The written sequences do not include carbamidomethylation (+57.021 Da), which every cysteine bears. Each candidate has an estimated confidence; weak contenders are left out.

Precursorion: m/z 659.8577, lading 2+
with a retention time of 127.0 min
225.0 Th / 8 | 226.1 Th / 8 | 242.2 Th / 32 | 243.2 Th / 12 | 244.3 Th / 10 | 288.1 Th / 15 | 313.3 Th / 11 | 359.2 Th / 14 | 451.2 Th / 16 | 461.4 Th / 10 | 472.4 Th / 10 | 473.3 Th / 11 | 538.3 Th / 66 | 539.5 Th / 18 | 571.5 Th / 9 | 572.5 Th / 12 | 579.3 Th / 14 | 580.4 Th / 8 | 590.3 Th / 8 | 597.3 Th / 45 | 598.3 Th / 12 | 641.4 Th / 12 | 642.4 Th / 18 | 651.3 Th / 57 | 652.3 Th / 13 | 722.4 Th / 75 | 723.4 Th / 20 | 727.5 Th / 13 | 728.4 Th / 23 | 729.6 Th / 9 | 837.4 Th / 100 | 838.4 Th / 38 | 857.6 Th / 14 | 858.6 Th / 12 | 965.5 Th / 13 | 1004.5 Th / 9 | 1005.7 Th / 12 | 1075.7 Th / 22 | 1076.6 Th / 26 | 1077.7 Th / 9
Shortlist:
- [Gln->pyro-Glu]-QEIKDALSYLR, probability 99%
Chemical formula: C59H95N15O19 | Theoretical neutral mass: 1317.6929 Da | Mass error: +6.0 ppm | Explained intensity: 57% | Cleavages seen: 7 of 10 | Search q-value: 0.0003 | Source protein: DNA helicase II (uvrD, P03018) | Protein positions: 386-396 | Species: Escherichia coli | Precursor neutral mass: 1317.701 Da
Peaks accounted for: y2 = 288.1, y3 = 451.2, y4 = 538.3, b5-H2O = 579.3, b5 = 597.3, b5 M+1 = 598.3, y5 = 651.3, y5 M+1 = 652.3, y6 = 722.4, y6 M+1 = 723.4, y7 = 837.4, y7 M+1 = 838.4, y8 = 965.5

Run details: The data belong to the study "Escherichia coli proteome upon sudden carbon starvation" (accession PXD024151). Sample organism: Escherichia coli. Recorded for this sample: material: cells. The sample was digested using trypsin. How were the spectra acquired? On LTQ Orbitrap Elite, using CID. Fragment tolerance: 0.5 m/z.